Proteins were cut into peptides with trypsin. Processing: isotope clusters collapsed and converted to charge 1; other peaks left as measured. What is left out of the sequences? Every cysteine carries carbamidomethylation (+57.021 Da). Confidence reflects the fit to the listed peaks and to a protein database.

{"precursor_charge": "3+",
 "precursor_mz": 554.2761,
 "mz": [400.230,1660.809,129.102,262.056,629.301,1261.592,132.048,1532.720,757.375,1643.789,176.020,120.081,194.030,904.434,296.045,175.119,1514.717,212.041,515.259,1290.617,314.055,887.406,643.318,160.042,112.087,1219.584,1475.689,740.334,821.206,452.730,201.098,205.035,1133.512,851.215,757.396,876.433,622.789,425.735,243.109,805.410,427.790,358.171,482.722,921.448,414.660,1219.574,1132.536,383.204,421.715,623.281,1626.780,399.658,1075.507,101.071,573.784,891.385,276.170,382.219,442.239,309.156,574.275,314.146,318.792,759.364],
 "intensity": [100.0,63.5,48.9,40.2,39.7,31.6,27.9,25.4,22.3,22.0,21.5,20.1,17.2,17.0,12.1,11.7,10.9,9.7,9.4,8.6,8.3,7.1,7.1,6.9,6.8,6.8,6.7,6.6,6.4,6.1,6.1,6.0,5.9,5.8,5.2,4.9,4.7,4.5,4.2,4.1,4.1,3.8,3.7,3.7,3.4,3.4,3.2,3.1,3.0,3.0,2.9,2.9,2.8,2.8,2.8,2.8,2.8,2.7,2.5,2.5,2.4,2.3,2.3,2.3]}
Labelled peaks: immonium Q (101.071), immonium R-NH3 (112.087), immonium F (120.081), y1 (175.119), internal-GGQ (243.109), internal-FK (276.170), internal-GGQA (314.146), internal-KND (358.171), y3-H2O (382.219), y3-NH3 (383.204), y3 (400.230), b5 (442.239), y7++ (452.730), y4 (515.259), b12++ (573.784), b13-NH3++ (622.789), y5 (629.301), b8 (643.318), b9-NH3 (740.334), y6 (757.396), a10 (876.433), b10-NH3 (887.406), b10 (904.434), y10 (1132.536), y11 (1219.584), b13 (1261.592), y12 (1290.617), y14 (1475.689), y15-H2O (1514.717), y15 (1532.720), precursor (1660.809)
First choice: KGGQASGGNFKNDPQR [very strong]
Mass error: -0.8 ppm | Cleavages seen: 12 of 15 | Observed mass: 1659.806 Da